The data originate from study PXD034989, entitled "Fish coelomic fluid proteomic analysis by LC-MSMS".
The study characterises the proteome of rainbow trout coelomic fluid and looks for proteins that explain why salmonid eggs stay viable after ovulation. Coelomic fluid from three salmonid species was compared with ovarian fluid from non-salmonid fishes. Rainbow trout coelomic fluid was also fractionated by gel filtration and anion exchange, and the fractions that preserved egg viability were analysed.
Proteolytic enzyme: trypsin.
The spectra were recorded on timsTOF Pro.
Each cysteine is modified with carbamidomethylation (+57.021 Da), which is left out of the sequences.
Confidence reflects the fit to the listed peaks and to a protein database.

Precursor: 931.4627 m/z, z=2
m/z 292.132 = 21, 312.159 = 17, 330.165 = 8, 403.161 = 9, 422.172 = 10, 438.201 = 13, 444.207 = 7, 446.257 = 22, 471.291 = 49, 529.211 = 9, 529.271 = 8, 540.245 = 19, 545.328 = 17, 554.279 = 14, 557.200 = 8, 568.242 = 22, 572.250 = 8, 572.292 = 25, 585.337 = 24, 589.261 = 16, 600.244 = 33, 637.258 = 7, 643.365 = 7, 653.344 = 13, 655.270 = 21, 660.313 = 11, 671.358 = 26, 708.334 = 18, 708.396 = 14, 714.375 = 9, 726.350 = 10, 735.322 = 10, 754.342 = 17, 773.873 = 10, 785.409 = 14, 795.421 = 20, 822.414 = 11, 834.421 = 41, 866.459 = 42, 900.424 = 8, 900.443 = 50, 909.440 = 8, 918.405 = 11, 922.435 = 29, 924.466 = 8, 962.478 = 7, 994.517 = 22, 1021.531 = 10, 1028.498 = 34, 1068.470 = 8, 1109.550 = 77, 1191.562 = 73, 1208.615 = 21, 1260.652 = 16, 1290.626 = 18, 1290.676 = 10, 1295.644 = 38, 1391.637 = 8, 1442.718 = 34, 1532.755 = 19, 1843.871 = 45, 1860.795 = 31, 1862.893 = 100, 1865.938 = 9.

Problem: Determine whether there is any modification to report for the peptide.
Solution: No reportable modification.

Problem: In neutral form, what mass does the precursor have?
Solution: M = (m/z − 1.00728) × 2 = 1860.911 Da.

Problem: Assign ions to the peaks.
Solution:
* 312.159 = b3-H2O
* 330.165 = b3
* 471.291 = y4
* 554.279 = b5-H2O
* 572.292 = b5
* 585.337 = y5
* 643.365 = a6
* 653.344 = b6-H2O
* 671.358 = b6
* 714.375 = y6
* 785.409 = y7
* 834.421 = b7
* 900.443 = y8
* 962.478 = b8
* 1028.498 = y9
* 1191.562 = y10
* 1290.626 = y11
* 1391.637 = b12
* 1532.755 = y13

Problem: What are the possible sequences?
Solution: ESLLEVYQDAENPVQK
Match probability: 99%
Likely co-fragmented peptide: GYAEFSVDQASYVALDK, 2+, precursor 931.94. Ions: y4 446.257, y5 545.328, b5 568.242, b6 655.270, b7 754.342, y7 795.421, y8 866.459, y9 994.517, y10 1109.550, y11 1208.615, y12 1295.644, y13 1442.718